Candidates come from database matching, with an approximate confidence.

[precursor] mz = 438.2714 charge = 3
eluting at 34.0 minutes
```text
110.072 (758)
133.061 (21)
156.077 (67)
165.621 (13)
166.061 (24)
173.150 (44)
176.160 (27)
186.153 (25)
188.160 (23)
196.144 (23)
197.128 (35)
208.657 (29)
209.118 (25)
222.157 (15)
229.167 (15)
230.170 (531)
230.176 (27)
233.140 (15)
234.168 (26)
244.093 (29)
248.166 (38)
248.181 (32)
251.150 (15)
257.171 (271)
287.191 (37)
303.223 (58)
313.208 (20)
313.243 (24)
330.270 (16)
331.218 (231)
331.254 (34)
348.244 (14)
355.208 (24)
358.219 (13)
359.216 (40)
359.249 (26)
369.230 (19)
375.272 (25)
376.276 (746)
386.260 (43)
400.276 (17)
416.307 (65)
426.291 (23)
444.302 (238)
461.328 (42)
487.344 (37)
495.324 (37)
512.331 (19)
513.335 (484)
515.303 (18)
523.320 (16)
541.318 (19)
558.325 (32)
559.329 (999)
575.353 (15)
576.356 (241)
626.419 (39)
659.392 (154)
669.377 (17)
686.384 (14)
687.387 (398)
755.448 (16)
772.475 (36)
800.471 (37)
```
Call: (tmt)-TIDQIHK(tmt)
Conf.: 99%
Alternative assignments: none close
Elemental formula: C53[13C]8H103N13[15N]2O16 | Calculated mass: 1311.7916 Da | Precursor error: +0.6 ppm | Backbone bonds with an ion: 6 of 6 | Taxon: Homo sapiens | Observed mass: 1311.792 Da | Order taken from the database: none
Annotation: y1 at 376.276, y2 at 513.335, y2++ at 257.171, y3 at 626.419, b1 at 331.218, b2 at 444.302, b3 at 559.329, b4 at 687.387, b5 at 800.471, y1-NH3 at 359.249, y2-H2O at 495.324, y4-NH3++ at 369.230, b2-H2O at 426.291, b3-H2O at 541.318, b4-H2O at 669.377, a1 at 303.223, a2 at 416.307, a4 at 659.392, a5 at 772.475, internal DQ at 244.093, internal IH at 251.150, immonium H at 110.072, cleaved tag at 230.170

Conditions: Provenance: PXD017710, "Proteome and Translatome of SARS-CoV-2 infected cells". Sampled organism(s): Homo sapiens. The sample: run type: fraction series; material: cells; fraction: 5. Proteolytic enzyme: trypsin. Instrument = Q Exactive HF; fragmentation = HCD.